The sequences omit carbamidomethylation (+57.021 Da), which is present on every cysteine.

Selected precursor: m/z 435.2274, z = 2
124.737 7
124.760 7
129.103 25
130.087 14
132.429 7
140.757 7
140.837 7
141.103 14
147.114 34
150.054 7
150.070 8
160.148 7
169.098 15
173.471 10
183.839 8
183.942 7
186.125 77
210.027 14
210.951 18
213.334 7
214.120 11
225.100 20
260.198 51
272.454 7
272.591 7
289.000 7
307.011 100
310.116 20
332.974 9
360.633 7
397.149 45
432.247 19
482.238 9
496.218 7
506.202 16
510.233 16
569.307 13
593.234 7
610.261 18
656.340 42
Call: NVSHGDIK
Certainty: high
PTMs: none | Molecular formula: C36H60N12O13 | Calculated monoisotopic mass: 868.4403 Da | Precursor error: -0.0 ppm | Intensity explained: 51% | Bond coverage: 5 of 7 | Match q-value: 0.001 | Protein's organism: Kuenenia stuttgartiensis | Order taken from the database: N1-V2, G5-D6
Peak identities:
129.103: y1-H2O
130.087: y1-NH3
147.114: y1
186.125: a2
214.120: b2
260.198: y2
310.116: internal HGD
397.149: internal SHGD
432.247: y4
569.307: y5
593.234: b6-NH3
610.261: b6
656.340: y6

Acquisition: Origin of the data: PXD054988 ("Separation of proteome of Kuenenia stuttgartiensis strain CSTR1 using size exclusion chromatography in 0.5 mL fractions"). Organism: Candidatus Kuenenia stuttgartensis. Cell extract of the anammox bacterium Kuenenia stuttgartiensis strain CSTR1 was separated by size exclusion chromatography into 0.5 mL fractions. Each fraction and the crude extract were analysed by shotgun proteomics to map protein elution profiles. The sample: run type: fraction series; strain: CSTR1; material: cell extract; extract: size exclusion fraction F17 (0.5 mL); fraction: F17. The digest was prepared with trypsin. Fragmentation was carried out by HCD, with Orbitrap Fusion as the instrument.